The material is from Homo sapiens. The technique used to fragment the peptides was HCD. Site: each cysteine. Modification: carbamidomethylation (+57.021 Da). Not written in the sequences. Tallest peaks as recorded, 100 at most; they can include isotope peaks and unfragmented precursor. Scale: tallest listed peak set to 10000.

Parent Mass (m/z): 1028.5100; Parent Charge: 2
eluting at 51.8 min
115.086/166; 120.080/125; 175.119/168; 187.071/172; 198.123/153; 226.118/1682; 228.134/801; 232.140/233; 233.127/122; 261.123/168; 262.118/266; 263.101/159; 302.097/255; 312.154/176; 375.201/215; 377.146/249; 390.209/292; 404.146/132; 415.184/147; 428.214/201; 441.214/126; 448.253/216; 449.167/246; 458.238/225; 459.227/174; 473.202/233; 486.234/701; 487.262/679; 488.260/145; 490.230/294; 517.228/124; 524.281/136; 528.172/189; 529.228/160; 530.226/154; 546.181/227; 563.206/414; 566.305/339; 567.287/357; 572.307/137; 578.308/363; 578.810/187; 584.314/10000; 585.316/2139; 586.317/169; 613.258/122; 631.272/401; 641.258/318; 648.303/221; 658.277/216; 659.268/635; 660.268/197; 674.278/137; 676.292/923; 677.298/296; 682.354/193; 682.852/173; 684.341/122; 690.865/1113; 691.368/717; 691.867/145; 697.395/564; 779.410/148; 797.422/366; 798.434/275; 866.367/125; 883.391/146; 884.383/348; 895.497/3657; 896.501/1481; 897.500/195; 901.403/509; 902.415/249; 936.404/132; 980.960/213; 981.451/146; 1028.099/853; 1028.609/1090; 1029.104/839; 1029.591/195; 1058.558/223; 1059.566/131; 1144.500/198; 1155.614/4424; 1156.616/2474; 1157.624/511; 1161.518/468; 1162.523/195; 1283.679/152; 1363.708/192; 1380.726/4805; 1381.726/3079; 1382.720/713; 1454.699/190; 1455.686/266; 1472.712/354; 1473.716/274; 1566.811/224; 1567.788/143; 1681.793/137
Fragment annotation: {"175.119": "y1+ +R", "232.140": "y2+ +G", "390.209": "y4+ +GT", "487.262": "y5+ +P", "584.314": "y6+ +P", "697.395": "y7+ +L", "895.497": "y9+ +PT", "448.253": "y9++", "1058.558": "y10+ +Y", "1155.614": "y11+ +P", "578.308": "y11++", "1283.679": "y12+ +Q", "1380.726": "y13+ +P", "690.865": "y13++", "228.134": "b2+ +LN", "375.201": "b3+ +F", "490.230": "b4+ +D", "676.292": "b6+ +GE", "901.403": "b8+ +PQ", "1161.518": "b10+ +PY", "1472.712": "b13+ +PTL", "566.305": "y6-H2O+", "567.287": "y6-NH3+", "1363.708": "y13-NH3+", "682.354": "y13-NH3++", "473.202": "b4-NH3+", "658.277": "b6-H2O+", "659.268": "b6-NH3+", "883.391": "b8-H2O+", "884.383": "b8-NH3+", "1144.500": "b10-NH3+", "1454.699": "b13-H2O+", "1455.686": "b13-NH3+", "187.071": "int(GE)", "198.123": "int(PQ-CO)", "226.118": "int(PQ)", "233.127": "int(PY-CO)", "261.123": "int(PY)", "262.118": "int(NF)", "263.101": "int(FD)", "302.097": "int(DGE)", "377.146": "int(NFD)", "449.167": "int(FDGE)", "459.227": "int(PYPT)", "486.234": "int(PQPY)", "572.307": "int(PYPTL)", "120.080": "immonium F", "578.810": "y11++ iso1", "585.316": "y6+ iso1", "586.317": "y6+ iso2", "660.268": "b6-NH3+ iso1", "677.298": "b6+ iso1", "682.852": "y13-NH3++ iso1", "691.368": "y13++ iso1", "691.867": "y13++ iso2", "896.501": "y9+ iso1", "897.500": "y9+ iso2", "902.415": "b8+ iso1", "1059.566": "y10+ iso1", "1156.616": "y11+ iso1", "1157.624": "y11+ iso2", "1162.523": "b10+ iso1", "1381.726": "y13+ iso1", "1382.720": "y13+ iso2", "1473.716": "b13+ iso1"}
Potential peptides:
1. LNFDGEPQPYPTLPPGTGR (99%)
Mods: none; Calculated mass: 2055.0062 Da; Matched intensity: 85%; Bond coverage: 14 of 18; Protein match: von Hippel-Lindau disease tumor suppressor (VHL, P40337); Taxon: Homo sapiens; Neutral mass: 2055.005 Da